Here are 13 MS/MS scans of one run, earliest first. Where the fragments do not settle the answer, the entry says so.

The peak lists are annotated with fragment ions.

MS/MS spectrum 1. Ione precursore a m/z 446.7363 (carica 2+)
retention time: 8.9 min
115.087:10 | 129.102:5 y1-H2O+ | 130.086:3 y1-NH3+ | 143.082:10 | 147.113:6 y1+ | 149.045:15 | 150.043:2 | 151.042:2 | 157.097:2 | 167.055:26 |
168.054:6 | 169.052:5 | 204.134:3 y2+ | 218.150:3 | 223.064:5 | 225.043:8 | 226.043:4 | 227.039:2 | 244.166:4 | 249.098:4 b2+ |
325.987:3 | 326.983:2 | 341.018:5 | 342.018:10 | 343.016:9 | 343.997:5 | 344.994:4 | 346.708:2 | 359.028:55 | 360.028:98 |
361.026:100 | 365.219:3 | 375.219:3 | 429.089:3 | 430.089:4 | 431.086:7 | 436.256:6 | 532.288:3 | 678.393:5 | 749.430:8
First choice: (pyro)-QHAQAAVGK, 0.90
Chemical formula: C38H61N13O12; Precursor mass error: +2.0 ppm; Share of listed intensity explained: 5%; Cleavages seen: 3 of 8; Residues whose order the peaks leave open: Q1-H2, A3-V7

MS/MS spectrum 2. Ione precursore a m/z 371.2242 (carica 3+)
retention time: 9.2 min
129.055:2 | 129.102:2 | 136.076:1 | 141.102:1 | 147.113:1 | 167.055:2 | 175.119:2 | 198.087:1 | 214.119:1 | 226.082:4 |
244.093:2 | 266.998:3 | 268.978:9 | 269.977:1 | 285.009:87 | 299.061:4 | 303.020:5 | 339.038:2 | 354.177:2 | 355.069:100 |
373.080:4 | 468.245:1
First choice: no peptide assigned

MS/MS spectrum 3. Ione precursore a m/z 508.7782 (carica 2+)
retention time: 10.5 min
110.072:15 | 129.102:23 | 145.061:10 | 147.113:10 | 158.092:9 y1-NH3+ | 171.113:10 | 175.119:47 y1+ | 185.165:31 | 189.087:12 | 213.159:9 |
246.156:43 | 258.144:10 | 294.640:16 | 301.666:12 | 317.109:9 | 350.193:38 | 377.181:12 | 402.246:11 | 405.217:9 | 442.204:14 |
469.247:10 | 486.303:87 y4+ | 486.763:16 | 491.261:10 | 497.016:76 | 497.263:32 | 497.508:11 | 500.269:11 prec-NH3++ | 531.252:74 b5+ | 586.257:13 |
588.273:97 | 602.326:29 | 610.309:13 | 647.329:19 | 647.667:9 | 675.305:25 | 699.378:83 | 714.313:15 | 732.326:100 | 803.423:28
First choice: TGTRDPTIR, 0.45

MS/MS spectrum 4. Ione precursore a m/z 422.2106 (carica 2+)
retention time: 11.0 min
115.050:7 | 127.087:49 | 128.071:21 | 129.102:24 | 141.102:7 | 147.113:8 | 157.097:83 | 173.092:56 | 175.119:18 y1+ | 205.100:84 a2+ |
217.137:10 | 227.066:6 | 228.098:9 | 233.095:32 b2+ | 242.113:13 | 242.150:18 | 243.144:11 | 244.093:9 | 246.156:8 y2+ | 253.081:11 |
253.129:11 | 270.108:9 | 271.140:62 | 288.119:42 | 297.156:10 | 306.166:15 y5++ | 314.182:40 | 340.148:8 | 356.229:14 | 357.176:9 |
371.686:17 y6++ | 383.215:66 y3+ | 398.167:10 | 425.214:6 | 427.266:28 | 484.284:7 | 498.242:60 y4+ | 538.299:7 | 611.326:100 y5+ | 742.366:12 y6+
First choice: TMIDHAR, 0.99
Chemical formula: C34H58N12O11S; Precursor mass error: -0.3 ppm; Share of listed intensity explained: 41%; Cleavages seen: 6 of 6; Residues whose order the peaks leave open: none

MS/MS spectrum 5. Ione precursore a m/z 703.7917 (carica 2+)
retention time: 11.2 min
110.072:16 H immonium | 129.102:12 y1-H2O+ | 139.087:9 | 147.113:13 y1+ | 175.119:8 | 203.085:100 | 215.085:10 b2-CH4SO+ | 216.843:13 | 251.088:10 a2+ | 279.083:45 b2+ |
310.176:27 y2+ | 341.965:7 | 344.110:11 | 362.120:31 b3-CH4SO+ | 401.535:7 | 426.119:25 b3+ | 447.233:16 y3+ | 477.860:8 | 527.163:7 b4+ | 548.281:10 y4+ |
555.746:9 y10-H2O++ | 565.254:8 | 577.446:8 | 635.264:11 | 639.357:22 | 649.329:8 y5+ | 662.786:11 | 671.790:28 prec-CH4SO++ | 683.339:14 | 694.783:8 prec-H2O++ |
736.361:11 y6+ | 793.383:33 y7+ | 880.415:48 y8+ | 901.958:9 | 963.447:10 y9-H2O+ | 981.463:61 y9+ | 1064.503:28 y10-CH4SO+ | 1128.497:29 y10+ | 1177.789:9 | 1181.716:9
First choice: M(ox)MM(ox)TSGSTTHYK, 0.55; else MM(ox)M(ox)TSGSTTHYK, 0.45
Too few site-determining ions to place the modification firmly.

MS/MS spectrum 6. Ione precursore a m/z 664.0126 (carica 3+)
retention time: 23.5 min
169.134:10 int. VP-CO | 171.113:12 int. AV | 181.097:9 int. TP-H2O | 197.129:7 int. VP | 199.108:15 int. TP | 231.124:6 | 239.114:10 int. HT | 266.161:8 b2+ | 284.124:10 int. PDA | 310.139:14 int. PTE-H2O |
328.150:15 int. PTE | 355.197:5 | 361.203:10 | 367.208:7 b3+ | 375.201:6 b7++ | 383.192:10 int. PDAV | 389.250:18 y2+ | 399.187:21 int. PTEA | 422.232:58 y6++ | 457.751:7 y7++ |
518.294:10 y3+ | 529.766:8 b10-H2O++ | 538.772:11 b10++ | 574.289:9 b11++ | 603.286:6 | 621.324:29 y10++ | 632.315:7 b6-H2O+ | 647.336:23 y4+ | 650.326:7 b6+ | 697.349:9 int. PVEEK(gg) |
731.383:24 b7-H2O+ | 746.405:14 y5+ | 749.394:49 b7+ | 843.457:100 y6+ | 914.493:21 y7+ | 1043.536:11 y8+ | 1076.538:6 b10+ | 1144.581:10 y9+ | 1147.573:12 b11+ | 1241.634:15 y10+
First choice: KHTPDAVPTEAPVEEK(gg)K, 0.99
Chemical formula: C86H140N24O30; Precursor mass error: -0.4 ppm; Share of listed intensity explained: 96%; Cleavages seen: 12 of 16; Residues whose order the peaks leave open: K1-H2, P4-A6, K16-K17

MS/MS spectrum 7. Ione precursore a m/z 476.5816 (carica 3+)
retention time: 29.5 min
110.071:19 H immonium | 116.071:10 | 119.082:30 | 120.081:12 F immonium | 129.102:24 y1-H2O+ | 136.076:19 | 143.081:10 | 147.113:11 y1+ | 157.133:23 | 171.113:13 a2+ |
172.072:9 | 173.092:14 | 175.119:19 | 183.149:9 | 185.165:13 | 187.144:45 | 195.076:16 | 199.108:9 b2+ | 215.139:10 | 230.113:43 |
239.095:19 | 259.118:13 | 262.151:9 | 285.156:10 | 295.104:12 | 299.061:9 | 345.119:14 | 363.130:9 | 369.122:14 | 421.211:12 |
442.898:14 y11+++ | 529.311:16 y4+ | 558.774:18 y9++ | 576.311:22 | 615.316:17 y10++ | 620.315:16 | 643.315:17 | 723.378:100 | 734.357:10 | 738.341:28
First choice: TPLSFSHEPERK, 0.90
Chemical formula: C63H98N18O20; Precursor mass error: +1.7 ppm; Share of listed intensity explained: 21%; Cleavages seen: 5 of 11; Residues whose order the peaks leave open: S4-E8, P9-R11

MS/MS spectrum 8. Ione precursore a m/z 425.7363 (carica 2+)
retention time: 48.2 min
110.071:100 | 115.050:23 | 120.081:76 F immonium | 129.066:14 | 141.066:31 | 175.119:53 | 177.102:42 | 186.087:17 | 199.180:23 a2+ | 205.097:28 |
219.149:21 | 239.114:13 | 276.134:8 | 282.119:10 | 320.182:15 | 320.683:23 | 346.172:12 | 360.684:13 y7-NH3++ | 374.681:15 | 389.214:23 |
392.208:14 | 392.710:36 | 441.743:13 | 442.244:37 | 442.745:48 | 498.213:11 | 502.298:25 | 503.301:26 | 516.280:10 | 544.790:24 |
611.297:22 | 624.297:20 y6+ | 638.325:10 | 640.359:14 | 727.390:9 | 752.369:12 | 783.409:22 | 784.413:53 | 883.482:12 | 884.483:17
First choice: LIDFGSAK, 0.30

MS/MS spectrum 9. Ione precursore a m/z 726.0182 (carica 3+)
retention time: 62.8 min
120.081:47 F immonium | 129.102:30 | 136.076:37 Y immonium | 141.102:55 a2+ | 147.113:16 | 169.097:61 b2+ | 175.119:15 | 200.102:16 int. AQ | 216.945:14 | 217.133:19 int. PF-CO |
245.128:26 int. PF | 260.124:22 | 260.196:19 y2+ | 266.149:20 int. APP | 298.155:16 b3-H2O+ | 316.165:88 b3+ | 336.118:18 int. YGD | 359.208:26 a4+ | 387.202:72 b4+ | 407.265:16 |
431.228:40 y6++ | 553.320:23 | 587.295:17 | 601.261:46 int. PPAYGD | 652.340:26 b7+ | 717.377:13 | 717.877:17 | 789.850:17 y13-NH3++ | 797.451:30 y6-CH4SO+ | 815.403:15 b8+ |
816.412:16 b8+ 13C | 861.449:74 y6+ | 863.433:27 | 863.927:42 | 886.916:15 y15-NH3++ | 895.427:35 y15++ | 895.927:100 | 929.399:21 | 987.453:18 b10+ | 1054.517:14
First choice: APFAPPAYGDAQEPDM(ox)K(gg)KL, 0.80; else APFAPPAYGDAQEPDM(ox)KK(gg)L, 0.10
Too few site-determining ions to place the modification firmly.

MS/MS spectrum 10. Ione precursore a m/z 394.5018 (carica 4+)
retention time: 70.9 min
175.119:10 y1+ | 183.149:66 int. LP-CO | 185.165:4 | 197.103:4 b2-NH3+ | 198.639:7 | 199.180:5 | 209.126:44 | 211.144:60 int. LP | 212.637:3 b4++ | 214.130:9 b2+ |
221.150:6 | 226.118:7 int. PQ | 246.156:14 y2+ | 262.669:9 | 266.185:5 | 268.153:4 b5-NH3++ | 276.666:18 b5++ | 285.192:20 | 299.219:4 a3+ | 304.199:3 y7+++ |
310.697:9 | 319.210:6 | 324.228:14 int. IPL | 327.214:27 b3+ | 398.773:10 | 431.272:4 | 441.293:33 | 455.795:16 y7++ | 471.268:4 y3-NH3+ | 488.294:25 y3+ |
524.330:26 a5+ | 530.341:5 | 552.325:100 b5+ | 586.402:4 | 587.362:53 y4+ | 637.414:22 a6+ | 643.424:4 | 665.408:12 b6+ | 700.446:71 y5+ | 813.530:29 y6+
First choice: GRLPQIPLIVK(gg)AR, 0.99
Chemical formula: C71H127N23O17; Precursor mass error: +0.0 ppm; Share of listed intensity explained: 77%; Cleavages seen: 11 of 12; Residues whose order the peaks leave open: G1-R2

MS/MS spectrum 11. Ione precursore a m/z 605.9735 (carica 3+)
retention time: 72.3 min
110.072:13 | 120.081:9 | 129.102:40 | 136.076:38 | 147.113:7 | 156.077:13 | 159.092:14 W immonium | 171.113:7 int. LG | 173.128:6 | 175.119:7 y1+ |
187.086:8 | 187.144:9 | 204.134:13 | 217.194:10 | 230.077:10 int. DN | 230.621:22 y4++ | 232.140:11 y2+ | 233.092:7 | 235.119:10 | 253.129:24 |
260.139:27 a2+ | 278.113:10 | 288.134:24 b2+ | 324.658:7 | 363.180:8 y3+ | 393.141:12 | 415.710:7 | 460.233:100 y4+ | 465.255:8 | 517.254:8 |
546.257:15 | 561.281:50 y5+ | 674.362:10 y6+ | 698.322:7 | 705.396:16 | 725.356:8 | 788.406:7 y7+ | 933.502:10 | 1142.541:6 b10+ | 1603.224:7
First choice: TWKPTLGEDNLTPMGR, 0.99
Chemical formula: C79H126N22O25S; Precursor mass error: +0.1 ppm; Share of listed intensity explained: 48%; Cleavages seen: 8 of 15; Residues whose order the peaks leave open: T1-W2, K3-D9

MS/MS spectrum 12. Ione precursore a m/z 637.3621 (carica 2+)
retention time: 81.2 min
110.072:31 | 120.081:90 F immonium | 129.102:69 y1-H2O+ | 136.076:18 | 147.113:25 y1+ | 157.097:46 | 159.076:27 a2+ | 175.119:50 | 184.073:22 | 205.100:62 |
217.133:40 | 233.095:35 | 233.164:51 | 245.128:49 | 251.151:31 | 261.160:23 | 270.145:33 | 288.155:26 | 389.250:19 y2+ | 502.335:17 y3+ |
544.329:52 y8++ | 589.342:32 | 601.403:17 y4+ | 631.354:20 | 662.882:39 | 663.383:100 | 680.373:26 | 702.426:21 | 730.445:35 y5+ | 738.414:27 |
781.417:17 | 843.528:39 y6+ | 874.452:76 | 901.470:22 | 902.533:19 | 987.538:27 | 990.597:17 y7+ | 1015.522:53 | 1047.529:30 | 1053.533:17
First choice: DAPFLEVLK(gg)K, 0.99
Chemical formula: C59H96N14O17; Precursor mass error: +1.5 ppm; Share of listed intensity explained: 28%; Cleavages seen: 8 of 9; Residues whose order the peaks leave open: D1-A2

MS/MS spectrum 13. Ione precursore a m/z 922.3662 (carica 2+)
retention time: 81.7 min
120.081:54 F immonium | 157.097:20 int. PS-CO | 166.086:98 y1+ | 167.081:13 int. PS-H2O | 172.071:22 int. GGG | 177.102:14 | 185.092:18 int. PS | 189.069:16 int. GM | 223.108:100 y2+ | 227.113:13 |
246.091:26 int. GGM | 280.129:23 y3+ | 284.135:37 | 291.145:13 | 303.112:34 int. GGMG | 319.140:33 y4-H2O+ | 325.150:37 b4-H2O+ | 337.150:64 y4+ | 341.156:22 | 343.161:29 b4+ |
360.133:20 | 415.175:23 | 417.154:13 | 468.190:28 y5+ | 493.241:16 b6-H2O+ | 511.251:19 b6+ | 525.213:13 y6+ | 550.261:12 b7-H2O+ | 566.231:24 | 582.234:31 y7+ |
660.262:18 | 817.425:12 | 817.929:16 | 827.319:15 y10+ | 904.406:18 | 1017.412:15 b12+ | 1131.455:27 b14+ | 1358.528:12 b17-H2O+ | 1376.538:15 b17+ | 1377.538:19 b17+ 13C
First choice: TGPSPAGGM(ox)GGMGGMGGMGGGF, 0.55; else TGPSPAGGMGGM(ox)GGMGGMGGGF, 0.40
Too few site-determining ions to place the modification firmly.

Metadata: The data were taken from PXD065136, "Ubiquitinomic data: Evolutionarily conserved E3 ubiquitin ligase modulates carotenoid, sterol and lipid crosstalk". The sample is from Phaffia rhodozyma. The sample: strain: CBS 6938; material: cells; time: 12 h culture; extract: K-ε-GG ubiquitin remnant peptide enrichment. Protease: trypsin. The peptide ions were fragmented by HCD; the mass spectrometer was Q Exactive HF-X.